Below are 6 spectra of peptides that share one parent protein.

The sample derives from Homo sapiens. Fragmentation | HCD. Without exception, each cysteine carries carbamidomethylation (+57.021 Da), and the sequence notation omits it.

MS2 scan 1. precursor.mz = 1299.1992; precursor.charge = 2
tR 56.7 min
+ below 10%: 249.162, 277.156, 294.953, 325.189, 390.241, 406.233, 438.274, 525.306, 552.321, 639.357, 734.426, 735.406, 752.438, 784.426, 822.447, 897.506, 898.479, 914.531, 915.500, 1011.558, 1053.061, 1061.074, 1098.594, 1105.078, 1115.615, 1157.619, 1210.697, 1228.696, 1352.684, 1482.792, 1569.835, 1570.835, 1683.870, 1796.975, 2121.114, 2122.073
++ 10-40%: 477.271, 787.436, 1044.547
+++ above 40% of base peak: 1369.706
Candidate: YILSPLNLNSIPDIEQPNVASATK (confident)
Matched peaks: 1369.706 y13, 787.436 y8, 477.271 b4, 1044.547 y10, 915.500 y9, 1683.870 y16, 277.156 b2, 898.479 y9-NH3, 406.233 y4, 249.162 a2, 1157.619 y11, 897.506 b8-NH3, 1061.074 y20++, 1482.792 y14, 1570.835 y15 isotope, 325.189 internal PLN, 1210.697 b11-H2O, 1352.684 y13-NH3, 1115.615 b10, 1228.696 b11, 784.426 b7-NH3, 1569.835 y15, 914.531 b8, 552.321 internal PLNLN, 438.274 internal PLNL, 1796.975 y17, 1098.594 b10-NH3, 2121.114 b19, 390.241 b3, 1011.558 b9-NH3

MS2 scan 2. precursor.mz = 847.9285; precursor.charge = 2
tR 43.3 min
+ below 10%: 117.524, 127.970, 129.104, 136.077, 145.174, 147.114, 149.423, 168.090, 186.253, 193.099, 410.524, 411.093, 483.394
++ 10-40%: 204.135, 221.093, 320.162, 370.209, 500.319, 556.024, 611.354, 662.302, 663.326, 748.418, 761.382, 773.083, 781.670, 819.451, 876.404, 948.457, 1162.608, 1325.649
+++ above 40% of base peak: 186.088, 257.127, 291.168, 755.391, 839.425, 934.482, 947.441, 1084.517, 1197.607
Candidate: GQALQLHADVENQSGK (confident)
Matched peaks: 1084.517 y10, 839.425 p-NH3++, 1197.607 y11, 257.127 b3, 947.441 y9, 755.391 y14++, 291.168 y3, 934.482 b9, 186.088 b2, 1325.649 y12, 748.418 b7, 662.302 y6, 761.382 y7, 1162.608 b11, 876.404 y8, 611.354 b6, 370.209 b4, 204.135 y2, 663.326 y12++, 819.451 b8, 129.104 y1-H2O, 147.114 y1

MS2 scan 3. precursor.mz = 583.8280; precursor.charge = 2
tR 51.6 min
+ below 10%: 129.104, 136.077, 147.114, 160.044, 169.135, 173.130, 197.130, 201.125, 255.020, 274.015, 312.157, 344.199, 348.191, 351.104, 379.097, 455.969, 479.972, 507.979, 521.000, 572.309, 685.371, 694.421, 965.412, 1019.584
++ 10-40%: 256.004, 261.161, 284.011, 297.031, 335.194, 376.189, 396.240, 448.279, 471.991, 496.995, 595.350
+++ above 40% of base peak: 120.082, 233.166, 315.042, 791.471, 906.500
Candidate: FLDPVFLSTK (confident)
Matched peaks: 233.166 a2, 120.082 imm F, 791.471 y7, 906.500 y8, 261.161 b2, 595.350 y5, 376.189 b3, 396.240 y7++, 335.194 y3, 448.279 y4, 147.114 y1, 129.104 y1-H2O, 201.125 internal LS, 169.135 internal PV-CO, 173.130 internal LS-CO, 197.130 internal PV, 312.157 internal DPV, 1019.584 y9, 344.199 internal PVF, 572.309 b5, 694.421 y6, 348.191 a3

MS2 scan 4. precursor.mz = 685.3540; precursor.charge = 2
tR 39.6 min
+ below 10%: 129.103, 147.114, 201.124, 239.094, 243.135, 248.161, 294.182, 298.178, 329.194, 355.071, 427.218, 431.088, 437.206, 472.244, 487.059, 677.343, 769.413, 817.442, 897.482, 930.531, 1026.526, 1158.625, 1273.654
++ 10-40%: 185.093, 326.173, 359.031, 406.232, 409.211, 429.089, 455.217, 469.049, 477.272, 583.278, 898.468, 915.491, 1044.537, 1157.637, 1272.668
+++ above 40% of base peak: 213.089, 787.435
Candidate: PDIEQPNVASATK (confident)
Matched peaks: 787.435 y8, 213.089 b2, 1044.537 y10, 583.278 b5, 326.173 b3, 455.217 b4, 898.468 y9-NH3, 915.491 y9, 1157.637 y11, 477.272 y5, 406.232 y4, 185.093 a2, 1272.668 y12, 243.135 internal IE, 129.103 y1-H2O, 897.482 y9-H2O, 248.161 y2, 147.114 y1, 437.206 b4-H2O, 1026.526 y10-H2O, 298.178 a3

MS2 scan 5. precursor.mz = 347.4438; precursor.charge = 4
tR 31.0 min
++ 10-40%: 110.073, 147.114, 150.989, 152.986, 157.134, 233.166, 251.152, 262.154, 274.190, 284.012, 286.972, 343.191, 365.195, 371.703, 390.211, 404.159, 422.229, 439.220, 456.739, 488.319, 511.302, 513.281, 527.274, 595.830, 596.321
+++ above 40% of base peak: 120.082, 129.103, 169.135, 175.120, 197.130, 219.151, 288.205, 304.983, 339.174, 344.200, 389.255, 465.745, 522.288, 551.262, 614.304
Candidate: PVFLSTKSHSQR (confident)
Matched peaks: 465.745 y8++, 120.082 imm F, 522.288 y9++, 614.304 y5, 169.135 a2, 175.120 y1, 197.130 b2, 344.200 b3, 390.211 y3, 422.229 y7++, 110.073 imm H, 527.274 y4, 371.703 y6++, 343.191 p-NH3++++, 513.281 y9-H2O++, 456.739 y8-H2O++

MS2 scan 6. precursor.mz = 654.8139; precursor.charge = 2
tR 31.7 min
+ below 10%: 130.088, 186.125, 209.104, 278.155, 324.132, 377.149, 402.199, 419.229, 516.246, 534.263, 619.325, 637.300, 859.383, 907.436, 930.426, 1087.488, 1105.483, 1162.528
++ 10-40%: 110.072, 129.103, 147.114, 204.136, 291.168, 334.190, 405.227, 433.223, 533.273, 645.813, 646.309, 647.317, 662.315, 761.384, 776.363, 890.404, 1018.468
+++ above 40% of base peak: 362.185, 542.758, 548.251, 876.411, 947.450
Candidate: (pyro)-QLHADVENQSGK (confident)
Matched peaks: 362.185 b3, 947.450 y9, 876.411 y8, 542.758 y10++, 548.251 b5, 433.223 b4, 662.315 y6, 647.317 b6, 646.309 p-NH3++, 291.168 y3, 110.072 imm H, 761.384 y7, 334.190 a3, 533.273 y5, 204.136 y2, 645.813 p-H2O++, 776.363 b7, 129.103 y1-H2O, 1018.468 b9, 405.227 a4, 147.114 y1, 890.404 b8, 619.325 a6, 419.229 y4, 402.199 y4-NH3, 186.125 y2-H2O, 209.104 internal HA, 930.426 y9-NH3, 516.246 y5-NH3, 859.383 y8-NH3, 1087.488 b10-H2O, 324.132 internal HAD, 130.088 y1-NH3, 1162.528 b11

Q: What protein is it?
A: Arrestin domain-containing protein 1 (ARRDC1, Q8N5I2).

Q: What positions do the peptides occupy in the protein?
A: YILSPLNLNSIPDIEQPNVASATK (131-154), PDIEQPNVASATK (142-154), GQALQLHADVENQSGK (180-195), QLHADVENQSGK (184-195), FLDPVFLSTK (328-337), PVFLSTKSHSQR (331-342).

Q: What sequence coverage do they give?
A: That is 55 of 433 residues, so 13%.